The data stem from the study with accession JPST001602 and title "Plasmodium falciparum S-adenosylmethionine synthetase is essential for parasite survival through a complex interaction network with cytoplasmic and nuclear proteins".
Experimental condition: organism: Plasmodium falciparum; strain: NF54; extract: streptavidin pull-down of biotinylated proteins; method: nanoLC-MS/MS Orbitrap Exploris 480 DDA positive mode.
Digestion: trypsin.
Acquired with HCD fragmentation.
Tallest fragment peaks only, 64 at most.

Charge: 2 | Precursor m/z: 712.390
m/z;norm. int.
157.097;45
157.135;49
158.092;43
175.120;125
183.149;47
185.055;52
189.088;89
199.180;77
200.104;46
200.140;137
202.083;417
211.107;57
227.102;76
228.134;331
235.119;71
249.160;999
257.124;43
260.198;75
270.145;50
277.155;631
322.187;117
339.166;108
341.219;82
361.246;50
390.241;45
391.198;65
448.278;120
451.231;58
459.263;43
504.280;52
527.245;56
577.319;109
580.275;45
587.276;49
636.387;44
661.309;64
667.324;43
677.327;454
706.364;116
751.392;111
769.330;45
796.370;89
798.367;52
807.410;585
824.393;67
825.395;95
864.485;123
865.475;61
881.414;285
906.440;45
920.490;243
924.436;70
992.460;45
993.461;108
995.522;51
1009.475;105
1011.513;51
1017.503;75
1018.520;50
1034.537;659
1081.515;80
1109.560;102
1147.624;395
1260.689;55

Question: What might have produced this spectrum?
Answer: YLINITEESTLK - 99%

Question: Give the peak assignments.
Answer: 260.20 is y_2 | 361.25 is y_3 | 448.28 is y_4 | 577.32 is y_5 | 706.36 is y_6 | 807.41 is y_7 | 920.49 is y_8 | 1034.54 is y_9 | 1147.62 is y_10 | 1260.69 is y_11 | 277.16 is b_2 | 390.24 is b_3 | 504.28 is b_4 | 1017.50 is y_9-17 | 249.16 is a_2 | 189.09 is int. ST | 200.14 is int. IN-28 | 228.13 is int. IN | 341.22 is int. LIN
Probable co-eluting peptide: GVMEHLEQQAQGFPEEFR/3 at m/z 711.34, with 157.10 is b_2 | 175.12 is y_1 | 322.19 is y_2 | 451.23 is y_3 | 580.28 is y_4 | 667.32 is b_6 | 677.33 is y_5 | 796.37 is b_7 | 824.39 is y_6 | 881.41 is y_7 | 1009.48 is y_8